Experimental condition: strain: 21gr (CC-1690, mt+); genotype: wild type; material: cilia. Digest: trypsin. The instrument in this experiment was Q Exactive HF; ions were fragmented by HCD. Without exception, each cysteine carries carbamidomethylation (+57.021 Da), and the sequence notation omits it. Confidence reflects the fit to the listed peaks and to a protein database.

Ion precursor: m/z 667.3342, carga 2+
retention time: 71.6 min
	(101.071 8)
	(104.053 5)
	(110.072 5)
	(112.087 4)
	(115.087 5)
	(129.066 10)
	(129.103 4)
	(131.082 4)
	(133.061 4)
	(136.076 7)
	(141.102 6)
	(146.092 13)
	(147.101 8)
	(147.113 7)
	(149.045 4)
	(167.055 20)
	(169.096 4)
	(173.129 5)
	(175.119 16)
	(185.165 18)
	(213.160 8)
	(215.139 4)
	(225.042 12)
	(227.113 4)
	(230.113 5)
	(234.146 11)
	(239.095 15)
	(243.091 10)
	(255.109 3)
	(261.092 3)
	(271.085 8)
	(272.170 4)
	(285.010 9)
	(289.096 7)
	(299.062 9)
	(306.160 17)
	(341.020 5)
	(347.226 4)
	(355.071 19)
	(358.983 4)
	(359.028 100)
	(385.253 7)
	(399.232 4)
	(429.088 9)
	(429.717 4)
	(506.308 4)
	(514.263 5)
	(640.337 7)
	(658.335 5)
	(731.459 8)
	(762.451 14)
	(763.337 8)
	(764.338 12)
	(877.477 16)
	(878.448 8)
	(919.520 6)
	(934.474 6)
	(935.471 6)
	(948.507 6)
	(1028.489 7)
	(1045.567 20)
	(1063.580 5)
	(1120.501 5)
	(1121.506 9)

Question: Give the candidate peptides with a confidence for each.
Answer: QCPAN(deam)TYLPLR [99%]

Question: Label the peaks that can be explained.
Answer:
  175.12 y1
  385.25 y3
  762.45 y6
  877.48 y7
  948.51 y8
  1045.57 y9
  289.10 b2
  271.09 b2-H2O
  101.07 a1
  112.09 immonium R-NH3
  136.08 immonium Y

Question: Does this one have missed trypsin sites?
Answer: Zero missed sites.